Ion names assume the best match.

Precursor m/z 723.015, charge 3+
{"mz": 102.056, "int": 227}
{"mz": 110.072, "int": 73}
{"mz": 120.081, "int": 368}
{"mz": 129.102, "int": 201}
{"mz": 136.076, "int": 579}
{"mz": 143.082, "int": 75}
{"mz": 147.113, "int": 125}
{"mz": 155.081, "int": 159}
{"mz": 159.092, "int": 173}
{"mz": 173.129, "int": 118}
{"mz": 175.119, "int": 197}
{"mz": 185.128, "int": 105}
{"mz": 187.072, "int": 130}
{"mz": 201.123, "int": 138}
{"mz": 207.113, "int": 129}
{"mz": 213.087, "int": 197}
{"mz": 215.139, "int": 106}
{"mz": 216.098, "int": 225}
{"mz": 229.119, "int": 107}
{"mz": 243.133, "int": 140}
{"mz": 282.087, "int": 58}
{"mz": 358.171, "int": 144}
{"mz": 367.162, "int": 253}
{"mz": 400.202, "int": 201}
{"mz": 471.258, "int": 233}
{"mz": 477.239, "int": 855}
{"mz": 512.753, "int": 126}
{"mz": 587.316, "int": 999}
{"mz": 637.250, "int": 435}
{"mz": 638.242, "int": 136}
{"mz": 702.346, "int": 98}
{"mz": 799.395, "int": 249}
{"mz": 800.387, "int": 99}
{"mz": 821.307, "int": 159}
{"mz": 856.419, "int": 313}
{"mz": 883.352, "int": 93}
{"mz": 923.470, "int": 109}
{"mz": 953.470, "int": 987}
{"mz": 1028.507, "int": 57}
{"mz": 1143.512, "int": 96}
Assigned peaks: 102.056 = imm E, 143.082 = b2+, 155.081 = int PG, 173.129 = int SL-CO, 175.119 = y1+, 187.072 = int GE, 201.123 = int SL, 213.087 = int PD, 215.139 = int LE-CO, 216.098 = int SQ, 229.119 = int LD, 243.133 = int LE, 358.171 = b4+, 367.162 = int PGPD, 400.202 = y7++, 471.258 = b5+, 477.239 = y9++, 512.753 = y10++, 587.316 = y5+, 702.346 = y6+, 799.395 = y7+, 856.419 = y8+, 953.470 = y9+, 1143.512 = b11+
First choice: AASQILEN(deam)GEEAPGPDPSLDR
ID confidence: 98%
Modifications: deamidation on N8
Molecular formula: C90H143N25O37
Calculated mass: 2166.0077 Da
Share of listed intensity explained: 69%
Cleavages seen: 10 of 20
Taxon: Homo sapiens
Observed mass: 2166.023 Da
Order not shown by the fragments: S3-Q4, L6-E11, P17-D20

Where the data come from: The biological material was derived from Homo sapiens. The sample: material: FFPE prostate tissue; extract: whole cell protein extract; method: super-SILAC spike-in, SAX fractionation, Q Exactive. The protease used was trypsin. Fragmentation = HCD.